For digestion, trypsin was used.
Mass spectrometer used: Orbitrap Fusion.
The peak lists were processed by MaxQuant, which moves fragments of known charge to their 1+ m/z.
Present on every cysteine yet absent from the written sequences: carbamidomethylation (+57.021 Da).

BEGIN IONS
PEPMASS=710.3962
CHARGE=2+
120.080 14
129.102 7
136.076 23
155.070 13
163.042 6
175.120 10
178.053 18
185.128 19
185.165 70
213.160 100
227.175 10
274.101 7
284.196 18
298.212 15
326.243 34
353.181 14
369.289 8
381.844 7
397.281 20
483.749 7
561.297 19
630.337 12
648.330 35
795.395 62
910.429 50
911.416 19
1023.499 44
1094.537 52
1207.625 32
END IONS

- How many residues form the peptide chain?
  13 residues long.

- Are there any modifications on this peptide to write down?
  No modifications to list.

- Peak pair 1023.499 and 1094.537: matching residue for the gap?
  Subtraction gives 71.038, which matches the residue mass of alanine (A) (71.037).

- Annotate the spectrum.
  [(175.12, "y1 +R"), (561.30, "y5"), (648.33, "y6 +S"), (795.40, "y7 +F"), (910.43, "y8 +D"), (1023.50, "y9 +L"), (1094.54, "y10 +A"), (1207.63, "y11 +L"), (213.16, "b2 +VL"), (326.24, "b3 +L"), (397.28, "b4 +A"), (185.17, "a2"), (185.13, "internal LA"), (227.18, "internal LL"), (298.21, "internal LLA"), (120.08, "immonium F")]

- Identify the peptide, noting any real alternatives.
  VLLALDFSPTSTR
Probability: 0.99
Alternatives: nothing close

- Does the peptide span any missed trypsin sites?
  Count: 0.

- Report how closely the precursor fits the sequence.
  From the calculated m/z, 710.3957, an error of +0.6 ppm follows.

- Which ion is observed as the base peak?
  m/z 213.160 corresponds to b2, i.e. the first 2 residues (VL), charge 1+.